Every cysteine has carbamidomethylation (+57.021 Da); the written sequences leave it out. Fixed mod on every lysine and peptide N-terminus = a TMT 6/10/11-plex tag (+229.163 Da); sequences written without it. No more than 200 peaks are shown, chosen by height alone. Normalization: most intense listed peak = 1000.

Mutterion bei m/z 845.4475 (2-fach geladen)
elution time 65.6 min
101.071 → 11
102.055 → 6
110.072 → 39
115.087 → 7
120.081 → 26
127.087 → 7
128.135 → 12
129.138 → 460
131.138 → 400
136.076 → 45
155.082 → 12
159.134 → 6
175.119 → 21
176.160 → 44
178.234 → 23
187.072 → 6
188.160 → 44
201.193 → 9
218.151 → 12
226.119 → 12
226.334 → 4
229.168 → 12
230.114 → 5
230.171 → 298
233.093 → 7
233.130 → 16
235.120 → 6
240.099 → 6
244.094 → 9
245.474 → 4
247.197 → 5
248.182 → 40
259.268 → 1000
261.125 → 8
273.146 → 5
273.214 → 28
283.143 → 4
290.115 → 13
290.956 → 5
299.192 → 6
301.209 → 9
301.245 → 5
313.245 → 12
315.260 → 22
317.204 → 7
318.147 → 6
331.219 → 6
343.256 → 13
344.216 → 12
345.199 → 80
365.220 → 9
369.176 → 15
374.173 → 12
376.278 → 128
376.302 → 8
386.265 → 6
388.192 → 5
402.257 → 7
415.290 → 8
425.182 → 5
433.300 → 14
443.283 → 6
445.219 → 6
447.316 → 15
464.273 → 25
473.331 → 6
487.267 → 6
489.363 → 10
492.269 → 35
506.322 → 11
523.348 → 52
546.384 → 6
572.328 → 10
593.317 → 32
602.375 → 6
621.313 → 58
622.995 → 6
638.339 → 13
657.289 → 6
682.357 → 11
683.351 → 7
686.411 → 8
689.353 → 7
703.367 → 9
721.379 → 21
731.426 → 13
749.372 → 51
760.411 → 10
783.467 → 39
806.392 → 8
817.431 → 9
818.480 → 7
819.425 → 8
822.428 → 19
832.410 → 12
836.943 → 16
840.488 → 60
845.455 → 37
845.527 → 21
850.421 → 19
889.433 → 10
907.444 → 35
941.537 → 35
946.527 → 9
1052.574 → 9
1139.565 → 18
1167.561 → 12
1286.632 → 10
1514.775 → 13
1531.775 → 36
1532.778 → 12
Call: DFEQTGPYFK (0.99)
Mods: only the fixed ones
Chemical formula: C74[13C]8H118N14[15N]2O22
Calculated monoisotopic mass: 1688.8816 Da
Precursor mass error: -0.7 ppm
Explained intensity: 53%
Cleavages seen: 9 of 9
From protein: Laccase (cotA, P07788)
Protein positions: 126-135
Order not shown by the fragments: none
Fragment ions: [(376.28, "y1 +K"), (523.35, "y2 +F"), (686.41, "y3 +Y"), (783.47, "y4 +P"), (840.49, "y5 +G"), (941.54, "y6 +T"), (345.20, "b1 +D"), (492.27, "b2 +F"), (621.31, "b3 +E"), (749.37, "b4 +Q"), (850.42, "b5 +T"), (907.44, "b6 +G"), (1167.56, "b8 +PY"), (506.32, "y2-17"), (1052.57, "y7-17"), (832.41, "b5-18"), (889.43, "b6-18"), (317.20, "a1"), (464.27, "a2"), (593.32, "a3"), (721.38, "a4"), (822.43, "a5"), (1139.57, "a8"), (836.94, "precursor-17^2+"), (845.46, "precursor^2+"), (318.15, "int. GPY"), (101.07, "imm(Q)"), (102.06, "imm(E)"), (120.08, "imm(F)"), (136.08, "imm(Y)"), (230.17, "intact tag"), (128.14, "tag reporter"), (129.14, "tag reporter"), (131.14, "tag reporter")]

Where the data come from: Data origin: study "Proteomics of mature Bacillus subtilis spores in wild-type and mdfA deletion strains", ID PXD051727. Sample: Bacillus subtilis PY79. Recorded for this sample: strain: PY79; material: mature spores; extract: high pH reversed-phase peptide fraction; fraction: 3. Enzyme used for proteolysis: trypsin. Spectra were acquired on Orbitrap Fusion.